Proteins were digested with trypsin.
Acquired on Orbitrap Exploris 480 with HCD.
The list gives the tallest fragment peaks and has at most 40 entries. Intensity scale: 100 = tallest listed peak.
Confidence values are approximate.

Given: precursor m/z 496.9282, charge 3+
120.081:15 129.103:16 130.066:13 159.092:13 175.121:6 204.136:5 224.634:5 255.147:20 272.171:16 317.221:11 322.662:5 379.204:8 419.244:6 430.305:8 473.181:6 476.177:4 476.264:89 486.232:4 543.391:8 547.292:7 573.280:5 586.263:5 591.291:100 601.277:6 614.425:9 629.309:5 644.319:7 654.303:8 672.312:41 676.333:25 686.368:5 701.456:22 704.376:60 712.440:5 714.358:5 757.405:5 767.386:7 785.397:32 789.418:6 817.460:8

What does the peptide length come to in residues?
14 residues.

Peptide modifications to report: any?
Yes, the peptide has deamidation on N5.

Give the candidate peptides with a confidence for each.
1. AKGGN[Deamidated]GWLLDGFPR (high, 90%)

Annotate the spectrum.
| m/z | ion |
|---|---|
| 175.121 | y1 |
| 272.171 | y2 |
| 419.244 | y3 |
| 476.264 | y4 |
| 591.291 | y5 |
| 704.376 | y6 |
| 817.460 | y7 |
| 486.232 | b6 |
| 672.312 | b7 |
| 785.397 | b8 |
| 255.147 | y2-NH3 |
| 573.280 | y5-H2O |
| 686.368 | y6-H2O |
| 654.303 | b7-H2O |
| 767.386 | b8-H2O |
| 644.319 | a7 |
| 757.405 | a8 |
| 120.081 | immonium F |
| 159.092 | immonium W |

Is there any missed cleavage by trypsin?
Cleavage did not occur after K2; the total is 1.

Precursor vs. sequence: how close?
From the calculated m/z, 496.9246, an error of +7.1 ppm follows.